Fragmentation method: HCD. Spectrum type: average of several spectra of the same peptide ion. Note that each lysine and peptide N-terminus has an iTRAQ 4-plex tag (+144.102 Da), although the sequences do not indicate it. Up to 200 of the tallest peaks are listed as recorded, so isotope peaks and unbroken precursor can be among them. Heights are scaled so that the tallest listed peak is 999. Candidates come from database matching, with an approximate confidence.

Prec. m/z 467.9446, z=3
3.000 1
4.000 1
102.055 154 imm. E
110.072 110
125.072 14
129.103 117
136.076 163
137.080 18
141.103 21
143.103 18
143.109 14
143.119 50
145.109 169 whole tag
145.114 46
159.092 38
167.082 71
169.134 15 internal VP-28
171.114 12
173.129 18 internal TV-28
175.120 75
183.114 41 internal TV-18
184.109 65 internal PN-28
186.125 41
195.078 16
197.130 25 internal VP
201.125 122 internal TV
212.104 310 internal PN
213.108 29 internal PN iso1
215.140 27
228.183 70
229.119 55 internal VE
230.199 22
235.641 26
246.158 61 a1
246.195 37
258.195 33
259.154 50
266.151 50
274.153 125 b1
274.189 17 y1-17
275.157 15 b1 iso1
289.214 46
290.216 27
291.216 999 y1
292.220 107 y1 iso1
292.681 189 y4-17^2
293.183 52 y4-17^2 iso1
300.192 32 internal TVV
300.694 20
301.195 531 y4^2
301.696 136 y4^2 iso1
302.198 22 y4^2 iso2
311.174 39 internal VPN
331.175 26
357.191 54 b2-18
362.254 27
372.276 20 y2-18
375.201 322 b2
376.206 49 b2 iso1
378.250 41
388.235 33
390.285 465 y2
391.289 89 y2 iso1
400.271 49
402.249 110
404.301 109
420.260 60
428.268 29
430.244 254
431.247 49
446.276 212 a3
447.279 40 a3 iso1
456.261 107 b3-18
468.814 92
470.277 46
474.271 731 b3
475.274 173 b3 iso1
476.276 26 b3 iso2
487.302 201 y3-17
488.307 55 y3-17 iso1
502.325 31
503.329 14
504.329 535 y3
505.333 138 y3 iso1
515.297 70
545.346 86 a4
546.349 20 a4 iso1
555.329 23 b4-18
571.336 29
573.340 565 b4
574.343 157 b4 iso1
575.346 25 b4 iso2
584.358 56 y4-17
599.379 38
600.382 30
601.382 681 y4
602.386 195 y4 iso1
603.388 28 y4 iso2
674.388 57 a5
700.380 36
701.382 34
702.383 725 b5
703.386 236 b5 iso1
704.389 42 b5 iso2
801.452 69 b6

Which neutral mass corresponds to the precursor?
It is 1400.812 Da, since (m/z − 1.00728) × 3 gives that value.

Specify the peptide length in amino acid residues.
10 residues in total.

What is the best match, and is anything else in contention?
ETVVEVPNVK (0.99)

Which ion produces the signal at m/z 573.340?
m/z 573.340 represents b4, namely the first 4 residues (ETVV), charge 1+.

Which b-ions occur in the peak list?
b1, b2, b3, b4, b5 and b6.

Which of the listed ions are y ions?
y1, y2, y3 and y4.